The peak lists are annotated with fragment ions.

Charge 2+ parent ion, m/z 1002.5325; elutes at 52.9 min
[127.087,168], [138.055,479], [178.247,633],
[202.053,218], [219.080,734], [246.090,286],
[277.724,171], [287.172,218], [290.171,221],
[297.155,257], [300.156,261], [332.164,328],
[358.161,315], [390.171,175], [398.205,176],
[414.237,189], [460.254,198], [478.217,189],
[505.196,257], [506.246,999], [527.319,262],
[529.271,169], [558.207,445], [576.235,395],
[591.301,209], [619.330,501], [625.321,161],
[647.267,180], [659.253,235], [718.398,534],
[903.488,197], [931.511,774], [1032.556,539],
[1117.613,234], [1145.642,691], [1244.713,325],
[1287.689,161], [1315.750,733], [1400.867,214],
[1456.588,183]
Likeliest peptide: unidentified
Observed mass: 2003.050 Da

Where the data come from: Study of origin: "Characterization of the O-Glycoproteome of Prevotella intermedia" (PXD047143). Species of origin: Prevotella intermedia ATCC 25611 = DSM 20706. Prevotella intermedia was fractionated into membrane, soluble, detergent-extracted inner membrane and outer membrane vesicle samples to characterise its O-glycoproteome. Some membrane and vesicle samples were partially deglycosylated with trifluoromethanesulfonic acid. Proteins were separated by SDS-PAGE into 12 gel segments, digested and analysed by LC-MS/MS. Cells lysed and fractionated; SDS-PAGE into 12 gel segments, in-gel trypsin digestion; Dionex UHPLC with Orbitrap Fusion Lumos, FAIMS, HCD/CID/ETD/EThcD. Experimental condition: strain: ATCC 25611. The proteins had been digested by trypsin. MS instrument: Orbitrap Fusion Lumos.